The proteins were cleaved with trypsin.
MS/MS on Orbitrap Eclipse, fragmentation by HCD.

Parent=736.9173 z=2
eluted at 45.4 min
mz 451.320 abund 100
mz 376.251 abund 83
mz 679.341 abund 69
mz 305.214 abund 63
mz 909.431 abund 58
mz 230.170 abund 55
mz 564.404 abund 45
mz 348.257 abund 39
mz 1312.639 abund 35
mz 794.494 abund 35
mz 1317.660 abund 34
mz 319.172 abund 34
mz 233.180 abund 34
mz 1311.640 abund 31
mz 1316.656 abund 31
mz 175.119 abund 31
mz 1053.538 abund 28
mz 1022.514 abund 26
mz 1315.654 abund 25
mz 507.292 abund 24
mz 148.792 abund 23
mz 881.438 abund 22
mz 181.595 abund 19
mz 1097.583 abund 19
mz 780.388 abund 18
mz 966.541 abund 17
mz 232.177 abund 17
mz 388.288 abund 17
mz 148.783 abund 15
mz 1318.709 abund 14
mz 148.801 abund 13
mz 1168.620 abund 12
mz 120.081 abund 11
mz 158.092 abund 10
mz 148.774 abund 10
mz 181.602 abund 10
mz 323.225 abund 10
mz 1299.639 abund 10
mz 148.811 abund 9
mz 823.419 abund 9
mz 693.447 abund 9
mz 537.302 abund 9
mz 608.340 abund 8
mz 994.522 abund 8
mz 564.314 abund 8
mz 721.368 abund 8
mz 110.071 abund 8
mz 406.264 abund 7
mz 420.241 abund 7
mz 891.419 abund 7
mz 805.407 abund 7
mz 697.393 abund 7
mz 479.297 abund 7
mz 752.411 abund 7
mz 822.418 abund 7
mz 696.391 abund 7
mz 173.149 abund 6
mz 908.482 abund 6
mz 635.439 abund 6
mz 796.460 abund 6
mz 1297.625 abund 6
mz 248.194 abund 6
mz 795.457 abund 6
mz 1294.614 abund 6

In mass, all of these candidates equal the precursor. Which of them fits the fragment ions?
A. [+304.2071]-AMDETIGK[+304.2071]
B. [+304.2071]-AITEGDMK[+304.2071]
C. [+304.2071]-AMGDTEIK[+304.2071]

C = [+304.2071]-AMGDTEIK[+304.2071]. Ion matches (b and y): 6 for A, 5 for B and 13 for C.

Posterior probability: 99%
Annotated peaks:
451.320  y1 +K[+304.2071]
564.404  y2 +I
693.447  y3 +E
794.494  y4 +T
966.541  y6 +GD
1097.583  y7 +M
376.251  b1 +[+304.2071]-A
507.292  b2 +M
564.314  b3 +G
679.341  b4 +D
780.388  b5 +T
909.431  b6 +E
1022.514  b7 +I
891.419  b6-H2O
348.257  a1
479.297  a2
881.438  a6
994.522  a7
305.214  whole tag